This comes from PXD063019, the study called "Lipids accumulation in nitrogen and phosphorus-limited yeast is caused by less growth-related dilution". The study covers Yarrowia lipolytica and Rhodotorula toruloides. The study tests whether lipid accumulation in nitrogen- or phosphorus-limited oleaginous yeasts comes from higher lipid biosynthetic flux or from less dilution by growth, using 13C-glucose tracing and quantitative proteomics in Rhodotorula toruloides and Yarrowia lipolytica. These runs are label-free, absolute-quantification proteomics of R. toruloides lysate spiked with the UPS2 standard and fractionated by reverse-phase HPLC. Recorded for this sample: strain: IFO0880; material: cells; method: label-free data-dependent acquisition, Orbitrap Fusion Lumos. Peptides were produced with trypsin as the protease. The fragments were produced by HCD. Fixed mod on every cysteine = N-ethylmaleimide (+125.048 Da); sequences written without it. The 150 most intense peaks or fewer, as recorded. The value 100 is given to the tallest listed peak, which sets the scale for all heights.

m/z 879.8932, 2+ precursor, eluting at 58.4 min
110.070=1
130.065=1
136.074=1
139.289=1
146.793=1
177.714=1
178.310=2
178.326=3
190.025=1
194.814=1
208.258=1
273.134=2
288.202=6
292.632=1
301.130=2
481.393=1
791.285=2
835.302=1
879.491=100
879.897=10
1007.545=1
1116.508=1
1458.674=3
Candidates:
#1 HYAGDVMYTVAGMTDK: 60%
#2 other: 40%
Observed mass: 1757.772 Da
Ion assignments:
- 879.897: prec^2+
- 1458.674: y14
- 301.130: b2
- 273.134: a2
- 1116.508: y10
- 110.070: immonium H
- 136.074: immonium Y